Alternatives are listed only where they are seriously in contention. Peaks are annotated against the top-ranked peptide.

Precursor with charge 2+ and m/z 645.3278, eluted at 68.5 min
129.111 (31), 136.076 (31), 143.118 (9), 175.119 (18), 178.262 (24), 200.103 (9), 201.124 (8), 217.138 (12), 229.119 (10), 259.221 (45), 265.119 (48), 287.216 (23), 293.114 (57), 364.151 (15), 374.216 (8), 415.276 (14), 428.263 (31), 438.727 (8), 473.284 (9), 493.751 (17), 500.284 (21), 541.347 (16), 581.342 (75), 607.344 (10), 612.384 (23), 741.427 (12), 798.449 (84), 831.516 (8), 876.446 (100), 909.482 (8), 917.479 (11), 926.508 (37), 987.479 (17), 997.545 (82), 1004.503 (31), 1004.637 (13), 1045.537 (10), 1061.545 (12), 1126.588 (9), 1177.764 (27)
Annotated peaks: 136.076 = immonium Y; 175.119 = y1; 200.103 = internal-AQ; 265.119 = a2; 293.114 = b2; 364.151 = b3; 428.263 = y4; 541.347 = y5; 612.384 = y6; 741.427 = y7; 798.449 = y8; 909.482 = y9-NH3; 926.508 = y9; 997.545 = y10; 1126.588 = y11
Interpretation: YEAQGEALGPVR (99%)
Molecular formula: C56H88N16O19 | Precursor error: -0.1 ppm | Explained intensity: 47% | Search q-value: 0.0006 | Protein match: Transport permease protein (wzm, Q2KC69) | Position in protein: 17-28 | Measured neutral mass: 1288.641 Da | Residues the ladder does not order: G9-V11

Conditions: Organism(s): Rhizobium etli CFN 42. Experimental condition: strain: CFN42; material: free-living cells; setting: free-living culture; time: 6 h growth; medium: minimal medium with ammonium chloride and succinate. The protein sample was treated with trypsin for digestion. Instrument: LTQ, HCD.